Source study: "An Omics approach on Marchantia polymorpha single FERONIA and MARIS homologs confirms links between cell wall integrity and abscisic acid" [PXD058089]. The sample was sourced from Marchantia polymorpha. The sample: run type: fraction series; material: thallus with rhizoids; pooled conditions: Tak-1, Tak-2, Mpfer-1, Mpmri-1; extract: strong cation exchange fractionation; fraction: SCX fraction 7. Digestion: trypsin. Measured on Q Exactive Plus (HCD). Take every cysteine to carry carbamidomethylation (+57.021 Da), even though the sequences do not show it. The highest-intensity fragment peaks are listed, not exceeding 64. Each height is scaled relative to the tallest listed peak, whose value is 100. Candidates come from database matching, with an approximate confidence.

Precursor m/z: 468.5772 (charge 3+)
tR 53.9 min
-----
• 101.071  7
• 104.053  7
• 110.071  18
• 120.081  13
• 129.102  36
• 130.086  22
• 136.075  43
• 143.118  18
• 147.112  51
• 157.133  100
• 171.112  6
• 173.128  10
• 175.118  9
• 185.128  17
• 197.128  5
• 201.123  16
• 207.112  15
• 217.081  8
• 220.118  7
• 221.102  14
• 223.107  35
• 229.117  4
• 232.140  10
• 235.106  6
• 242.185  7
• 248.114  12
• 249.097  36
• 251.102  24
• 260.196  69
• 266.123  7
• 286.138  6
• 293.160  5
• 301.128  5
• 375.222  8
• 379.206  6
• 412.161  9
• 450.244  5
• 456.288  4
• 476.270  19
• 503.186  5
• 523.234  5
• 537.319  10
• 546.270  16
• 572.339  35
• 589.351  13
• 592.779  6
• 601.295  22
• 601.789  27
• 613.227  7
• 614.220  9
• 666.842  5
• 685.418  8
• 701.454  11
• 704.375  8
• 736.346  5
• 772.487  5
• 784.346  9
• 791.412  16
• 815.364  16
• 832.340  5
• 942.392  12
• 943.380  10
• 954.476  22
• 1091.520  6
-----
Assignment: ALQHYSDLTDIK - firm
Modified residues: none
Calculated monoisotopic mass: 1402.7092 Da
Backbone bonds with an ion: 11 of 11
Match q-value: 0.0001
Protein match: Clathrin heavy chain (AXG93_2402s1260, A0A176VTJ1)
Organism: Marchantia polymorpha
Order not fixed by the main ion series: none
Peak assignments: 157.133 [a2+], 260.196 [y2+], 147.112 [y1+], 136.075 [imm(Y)], 129.102 [y1-H2O+], 223.107 [YS-CO internal], 601.789 [y10-NH3++], 251.102 [YS internal], 954.476 [y8+], 601.295 [y10-H2O++], 130.086 [y1-NH3+], 476.270 [y4+], 110.071 [imm(H)], 185.128 [b2+], 546.270 [y9++], 201.123 [DL-CO internal], 815.364 [b7+], 791.412 [y7+], 589.351 [y5+], 704.375 [y6+], 217.081 [TD internal], 375.222 [y3+], 242.185 [y2-H2O+], 266.123 [QH internal], 101.071 [imm(Q)], 379.206 [LQH internal], 450.244 [b4+], 503.186 [HYSD internal], 666.842 [y11++], 301.128 [HY internal], 229.117 [DL internal]